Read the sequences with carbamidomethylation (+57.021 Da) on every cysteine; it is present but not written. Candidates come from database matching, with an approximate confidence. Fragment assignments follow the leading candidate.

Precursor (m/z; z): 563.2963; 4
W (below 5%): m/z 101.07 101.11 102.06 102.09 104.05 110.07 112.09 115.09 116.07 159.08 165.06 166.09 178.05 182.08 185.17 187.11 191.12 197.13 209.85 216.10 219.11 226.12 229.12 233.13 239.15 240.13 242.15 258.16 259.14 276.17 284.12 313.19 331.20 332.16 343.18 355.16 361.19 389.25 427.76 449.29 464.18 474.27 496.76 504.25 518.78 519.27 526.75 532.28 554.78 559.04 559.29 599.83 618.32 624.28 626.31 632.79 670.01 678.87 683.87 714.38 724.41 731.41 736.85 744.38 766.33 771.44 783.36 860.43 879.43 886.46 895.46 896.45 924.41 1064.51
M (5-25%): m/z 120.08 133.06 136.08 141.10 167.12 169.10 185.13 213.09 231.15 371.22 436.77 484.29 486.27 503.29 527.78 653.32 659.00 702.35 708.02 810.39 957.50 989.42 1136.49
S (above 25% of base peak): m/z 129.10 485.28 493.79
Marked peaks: 133.06: y1 | 503.29: y4 | 618.32: y5 | 731.41: y6 | 493.79: y8²⁺ | 599.83: y10²⁺ | 678.87: y12²⁺ | 744.38: y13²⁺ | 659.00: y17³⁺ | 708.02: y18³⁺ | 276.17: b2 | 526.75: b9²⁺ | 632.79: b11²⁺ | 229.12: y2-NH3 | 486.27: y4-NH3 | 714.38: y6-NH3 | 258.16: b2-H2O | 259.14: b2-NH3 | 624.28: b11-NH3²⁺ | 101.11: a1 | 559.04: precursor-NH3⁴⁺ | 159.08: internal GT | 191.12: internal FA-CO | 213.09: internal PD | 219.11: internal FA | 484.29: internal DVRL | 504.25: internal FAER | 102.06: E immonium | 104.05: M immonium | 112.09: R-NH3 immonium | 120.08: F immonium | 559.29: precursor-NH3⁴⁺+i
Possible peptides:
  KFAERMMGTPDVRLDTRLN: almost certain, 99%
Modified residues: none
Elemental formula: C95H160N30O29S2
Monoisotopic mass: 2249.1409 Da
Intensity explained: 40%

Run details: The specimen is from Macrostomum lignano. Conditions of this sample: strain: DV1; material: tail tissue; extract: deglycosylated. Protease used: Lys-N. These are HCD spectra acquired on Q Exactive.